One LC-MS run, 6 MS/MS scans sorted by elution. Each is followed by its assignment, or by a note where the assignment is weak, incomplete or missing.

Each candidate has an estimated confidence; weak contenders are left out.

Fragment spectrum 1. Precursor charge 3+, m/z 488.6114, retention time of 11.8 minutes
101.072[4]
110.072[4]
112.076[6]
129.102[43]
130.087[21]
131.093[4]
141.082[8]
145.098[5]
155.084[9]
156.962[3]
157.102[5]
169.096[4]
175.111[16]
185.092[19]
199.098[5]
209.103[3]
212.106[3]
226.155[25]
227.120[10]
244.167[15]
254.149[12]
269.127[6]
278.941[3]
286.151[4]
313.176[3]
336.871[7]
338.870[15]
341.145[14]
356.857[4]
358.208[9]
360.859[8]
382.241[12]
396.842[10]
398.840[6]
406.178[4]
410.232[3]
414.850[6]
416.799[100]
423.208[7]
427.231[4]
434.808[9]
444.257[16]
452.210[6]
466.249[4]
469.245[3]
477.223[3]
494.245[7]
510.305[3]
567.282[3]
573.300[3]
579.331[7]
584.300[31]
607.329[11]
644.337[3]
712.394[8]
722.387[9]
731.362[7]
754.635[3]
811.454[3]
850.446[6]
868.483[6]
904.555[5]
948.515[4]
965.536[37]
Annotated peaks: y2 +PK at 244.17, y3 +N at 358.21, y5 +PE at 584.30, y6 +K at 712.39, y8 +GV at 868.48, y9 +P at 965.54, y1-H2O at 129.10, y1-NH3 at 130.09, y2-H2O at 226.16, y9-NH3 at 948.52, b2-H2O at 185.09, internal PGV at 254.15, internal PEN at 341.15, internal KPGV at 382.24
Best match: TTAPKPGVKPENPK (0.99)
Protein match: Membrane protein insertase YidC (Cgl3097, Q8NL52) | Measured neutral mass: 1462.812 Da
Likely also present: ERHALQSAEPTAR/3 at m/z 489.25, with b2 at 286.15, b3 at 423.21, y4 at 444.26, b4 at 494.25, y5 at 573.30, b5 at 607.33, y7 at 731.36

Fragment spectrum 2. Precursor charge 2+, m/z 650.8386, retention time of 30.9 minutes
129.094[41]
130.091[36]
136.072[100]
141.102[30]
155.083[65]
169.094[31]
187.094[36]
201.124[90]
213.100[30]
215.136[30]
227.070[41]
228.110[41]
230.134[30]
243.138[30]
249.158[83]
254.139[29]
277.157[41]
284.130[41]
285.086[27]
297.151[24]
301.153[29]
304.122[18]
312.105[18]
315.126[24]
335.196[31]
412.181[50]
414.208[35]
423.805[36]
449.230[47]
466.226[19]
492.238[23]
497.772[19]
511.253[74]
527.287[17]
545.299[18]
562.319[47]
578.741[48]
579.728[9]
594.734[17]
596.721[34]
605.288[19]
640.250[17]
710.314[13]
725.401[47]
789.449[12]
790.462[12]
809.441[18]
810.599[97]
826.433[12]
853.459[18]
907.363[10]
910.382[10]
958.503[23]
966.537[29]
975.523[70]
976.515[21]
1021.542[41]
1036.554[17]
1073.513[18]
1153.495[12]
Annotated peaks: y3 +STK at 335.20, y4 +N at 449.23, y5 +L at 562.32, y7 +QV at 789.45, y9 +GE at 975.52, y5-NH3 at 545.30, y9-NH3 at 958.50, a2 at 201.12
Best match: VEPGEQVLNSTK (0.90)
Protein match: Elongation factor G (fusA, Q8NT19) | Measured neutral mass: 1299.663 Da

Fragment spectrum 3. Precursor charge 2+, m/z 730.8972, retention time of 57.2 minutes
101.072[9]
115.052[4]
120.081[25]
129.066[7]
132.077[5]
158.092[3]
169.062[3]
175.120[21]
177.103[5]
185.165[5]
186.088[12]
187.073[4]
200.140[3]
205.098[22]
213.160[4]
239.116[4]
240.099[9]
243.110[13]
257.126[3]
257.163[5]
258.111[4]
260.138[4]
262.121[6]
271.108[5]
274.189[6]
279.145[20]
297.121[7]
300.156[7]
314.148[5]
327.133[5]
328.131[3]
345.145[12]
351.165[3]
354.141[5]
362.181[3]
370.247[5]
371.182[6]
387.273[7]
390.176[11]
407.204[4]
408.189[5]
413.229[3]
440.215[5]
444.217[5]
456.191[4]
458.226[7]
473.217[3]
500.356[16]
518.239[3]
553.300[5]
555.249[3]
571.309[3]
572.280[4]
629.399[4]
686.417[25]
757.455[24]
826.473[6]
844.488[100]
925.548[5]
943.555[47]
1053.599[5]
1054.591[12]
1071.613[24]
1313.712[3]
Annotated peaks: y1 +R at 175.12, y2 +V at 274.19, y3 +L at 387.27, y4 +I at 500.36, y5 +E at 629.40, y6 +G at 686.42, y7 +A at 757.46, y8 +S at 844.49, y9 +V at 943.56, y10 +Q at 1071.61, y13 +GGQ at 1313.71, b2 +FG at 205.10, b3 +G at 262.12, b4 +Q at 390.18, b5 +Q at 518.24, y1-NH3 at 158.09, y2-NH3 at 257.16, y3-NH3 at 370.25, y8-H2O at 826.47, y9-H2O at 925.55, y10-H2O at 1053.60, y10-NH3 at 1054.59, a2 at 177.10, a4 at 362.18, internal GG at 115.05, internal AG at 129.07, internal GE-H2O at 169.06, internal LV-CO at 185.17, internal GQ at 186.09, internal GE at 187.07, internal LV at 213.16, internal AGE-H2O at 240.10, internal GGQ at 243.11, internal QQ at 257.13, internal AGE at 258.11, internal GEI at 300.16, internal GQQ at 314.15, immonium Q at 101.07, immonium F at 120.08
Best match: FGGQQVSAGEILVR (0.99)
Protein match: Large ribosomal subunit protein bL27 (rpmA, Q8NN51) | Measured neutral mass: 1459.780 Da

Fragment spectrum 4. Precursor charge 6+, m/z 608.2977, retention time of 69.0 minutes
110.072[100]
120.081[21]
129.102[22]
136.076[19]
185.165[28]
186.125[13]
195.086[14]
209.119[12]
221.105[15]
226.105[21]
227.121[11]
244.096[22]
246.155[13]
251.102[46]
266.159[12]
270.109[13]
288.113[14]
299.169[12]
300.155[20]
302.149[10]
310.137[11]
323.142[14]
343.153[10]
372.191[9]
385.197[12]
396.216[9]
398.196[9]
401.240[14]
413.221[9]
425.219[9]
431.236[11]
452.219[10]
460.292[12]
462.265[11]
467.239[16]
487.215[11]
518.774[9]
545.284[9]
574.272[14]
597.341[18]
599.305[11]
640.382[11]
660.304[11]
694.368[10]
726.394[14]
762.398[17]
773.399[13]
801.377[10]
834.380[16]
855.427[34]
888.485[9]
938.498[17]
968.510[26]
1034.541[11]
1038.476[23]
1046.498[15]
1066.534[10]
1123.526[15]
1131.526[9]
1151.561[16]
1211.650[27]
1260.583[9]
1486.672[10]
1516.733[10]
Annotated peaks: y3 +FHK at 431.24, y4 +N at 545.28, y5 +D at 660.30, y6 +I at 773.40, b9 at 1046.50, b21^3 at 801.38, y1-H2O at 129.10, y2-H2O at 266.16, b6-H2O^2 at 372.19, a2 at 185.17, immonium H at 110.07, immonium F at 120.08, immonium Y at 136.08
Best match: VINDRYGVEFGHVETVHSFTNDQNLIDNFHK (0.60)
Measured neutral mass: 3643.743 Da

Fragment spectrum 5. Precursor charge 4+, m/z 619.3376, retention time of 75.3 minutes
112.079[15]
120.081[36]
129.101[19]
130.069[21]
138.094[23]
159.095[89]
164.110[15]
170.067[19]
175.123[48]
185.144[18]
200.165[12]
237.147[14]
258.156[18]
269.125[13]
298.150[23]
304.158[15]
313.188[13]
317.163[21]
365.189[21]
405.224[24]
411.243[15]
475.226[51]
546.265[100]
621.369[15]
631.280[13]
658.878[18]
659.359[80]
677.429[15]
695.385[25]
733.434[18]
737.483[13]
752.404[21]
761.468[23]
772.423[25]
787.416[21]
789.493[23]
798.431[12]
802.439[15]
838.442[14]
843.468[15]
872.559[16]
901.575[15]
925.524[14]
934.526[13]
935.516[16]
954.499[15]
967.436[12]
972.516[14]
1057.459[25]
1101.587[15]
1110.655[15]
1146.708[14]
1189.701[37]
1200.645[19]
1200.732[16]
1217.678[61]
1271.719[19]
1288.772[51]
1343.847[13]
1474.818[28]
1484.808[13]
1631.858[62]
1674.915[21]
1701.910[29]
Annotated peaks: y2 +ER at 304.16, y4 +GN at 475.23, y5 +A at 546.27, y6 +L at 659.36, y7 +L at 772.42, y8 +A at 843.47, y9 +E at 972.52, b6 at 695.39, b11 at 1217.68, b12^2 +V at 658.88, b14 +WE at 1631.86, y9-H2O at 954.50, b3-H2O^2 at 175.12, b8-H2O at 934.53, b8-NH3 at 935.52, b11-NH3 at 1200.65, b13-H2O at 1484.81
Best match: PLRNVDRTPPAVWEALLAGNER (0.90)
Protein match: Carbonic anhydrase (Cgl2670, Q8NMA8) | Measured neutral mass: 2473.321 Da

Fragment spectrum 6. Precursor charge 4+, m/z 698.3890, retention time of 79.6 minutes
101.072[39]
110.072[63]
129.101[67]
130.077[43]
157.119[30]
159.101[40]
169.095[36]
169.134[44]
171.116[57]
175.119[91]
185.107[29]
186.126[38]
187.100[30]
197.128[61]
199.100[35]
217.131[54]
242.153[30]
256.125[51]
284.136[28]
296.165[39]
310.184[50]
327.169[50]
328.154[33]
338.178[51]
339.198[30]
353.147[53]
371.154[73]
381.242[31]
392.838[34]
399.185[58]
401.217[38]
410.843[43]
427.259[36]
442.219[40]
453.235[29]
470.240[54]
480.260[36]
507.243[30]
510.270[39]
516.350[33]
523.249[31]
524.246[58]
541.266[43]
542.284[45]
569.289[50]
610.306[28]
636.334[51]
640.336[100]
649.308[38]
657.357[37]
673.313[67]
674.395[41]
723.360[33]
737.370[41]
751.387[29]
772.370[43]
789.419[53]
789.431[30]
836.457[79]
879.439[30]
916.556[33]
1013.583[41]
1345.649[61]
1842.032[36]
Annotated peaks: y1 +R at 175.12, y5 at 674.40, y6 +D at 789.42, y13^2 at 751.39, y17 at 1842.03, b2 +VP at 197.13, b6 at 569.29, b7 +A at 640.34, b8 +P at 737.37, b9 +V at 836.46, y5-NH3 at 657.36, a2 at 169.13, internal PGTD at 371.15
Best match: VPGTDVAPVIAVGLGKADLLDDETLRR (0.90)
Protein match: Probable cytosol aminopeptidase (pepA, Q8NNJ4) | Measured neutral mass: 2789.527 Da

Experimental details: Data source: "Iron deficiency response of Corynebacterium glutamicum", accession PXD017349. The sample was sourced from Corynebacterium glutamicum ATCC 13032. The study examines how the soil bacterium Corynebacterium glutamicum adjusts its proteome to iron limitation during growth in glucose minimal medium. Wild-type cells were grown with regular (36 µM) or low (1 µM) iron in biological triplicates, with technical replicates, and harvested in late exponential phase. They were analysed by shotgun nanoLC-MS/MS and SWATH-MS quantification. The enzyme used for digestion was trypsin. MS/MS acquired on TripleTOF 6600.